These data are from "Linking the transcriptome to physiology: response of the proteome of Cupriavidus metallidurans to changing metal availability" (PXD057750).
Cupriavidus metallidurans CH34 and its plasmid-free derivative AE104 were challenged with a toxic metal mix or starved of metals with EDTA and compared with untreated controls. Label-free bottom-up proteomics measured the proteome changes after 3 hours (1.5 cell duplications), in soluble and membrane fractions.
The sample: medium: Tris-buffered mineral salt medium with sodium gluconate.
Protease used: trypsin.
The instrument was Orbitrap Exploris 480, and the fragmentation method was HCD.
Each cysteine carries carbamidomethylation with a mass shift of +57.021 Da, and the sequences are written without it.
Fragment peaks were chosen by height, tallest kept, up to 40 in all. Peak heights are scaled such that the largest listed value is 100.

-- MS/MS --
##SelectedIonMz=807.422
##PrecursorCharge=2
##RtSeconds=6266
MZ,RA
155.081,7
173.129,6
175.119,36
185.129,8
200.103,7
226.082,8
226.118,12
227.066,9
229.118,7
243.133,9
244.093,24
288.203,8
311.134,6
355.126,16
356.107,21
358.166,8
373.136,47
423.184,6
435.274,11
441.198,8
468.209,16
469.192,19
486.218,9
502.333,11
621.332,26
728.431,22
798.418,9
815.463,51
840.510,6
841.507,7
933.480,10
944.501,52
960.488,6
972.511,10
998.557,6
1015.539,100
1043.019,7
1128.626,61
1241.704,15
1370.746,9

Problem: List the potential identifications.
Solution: QDELLAESPETLLR
Posterior probability: 99%

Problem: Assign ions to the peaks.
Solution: 175.119 y1, 185.129 internal-LA, 226.082 b2-H2O, 227.066 b2-NH3, 243.133 internal-EL, 244.093 b2, 288.203 y2, 355.126 b3-H2O, 356.107 b3-NH3, 373.136 b3, 468.209 b4-H2O, 469.192 b4-NH3, 486.218 b4, 502.333 y4, 728.431 y6, 798.418 precursor-H2O^2+, 815.463 y7, 944.501 y8, 1015.539 y9, 1128.626 y10, 1241.704 y11, 1370.746 y12

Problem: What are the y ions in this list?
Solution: y1, y2, y4, y6, y7, y8, y9, y10, y11 and y12.